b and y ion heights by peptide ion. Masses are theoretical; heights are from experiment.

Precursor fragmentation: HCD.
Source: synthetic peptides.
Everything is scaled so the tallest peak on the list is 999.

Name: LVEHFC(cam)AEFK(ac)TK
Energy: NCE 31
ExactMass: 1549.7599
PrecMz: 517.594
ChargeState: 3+
mz: [147.1128,213.1598,248.1605,283.1708,393.6838,418.2660,463.2260,479.2613,536.7603,565.3344,605.2897,626.3297,669.8110,694.3770,719.3452,765.4141,786.3604,857.3975,925.4448,986.4400,1072.5132,1209.5721]
rel_int: [110,200,280,40,40,330,20,70,30,609,919,80,559,350,999,370,100,110,430,60,569,40]
assignment: ["y1","b2","y2","y4²⁺","b6²⁺","y3","y7²⁺","b4","y8²⁺","y4","y9²⁺","b5","y10²⁺","y5","y11²⁺","y6","b6","b7","y7","b8","y8","y9"]

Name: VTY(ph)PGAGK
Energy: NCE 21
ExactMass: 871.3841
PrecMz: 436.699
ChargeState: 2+
mz: [147.1128,201.1234,204.1343,332.1928,336.6413,387.1651,429.2456,444.1530,669.2643,672.2753,726.2858,773.3229]
rel_int: [40,440,50,30,40,669,999,290,20,949,30,919]
assignment: ["y1","b2","y2","y4","y6²⁺","y7²⁺","y5","b3","b6","y6","b7","y7"]

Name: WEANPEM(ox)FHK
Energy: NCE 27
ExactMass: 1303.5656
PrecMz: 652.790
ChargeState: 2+
mz: [147.1128,284.1717,316.1292,387.1663,402.6891,431.2401,459.7105,495.2291,501.2092,559.7504,578.2755,707.3181,804.3709,918.4138,989.4509,1118.4935,1158.4673]
rel_int: [80,90,819,250,150,60,50,160,150,70,80,20,999,360,939,170,30]
assignment: ["y1","y2","b2","b3","y6²⁺","y3","y7²⁺","y8²⁺","b4","y9²⁺","y4","y5","y6","y7","y8","y9","b9"]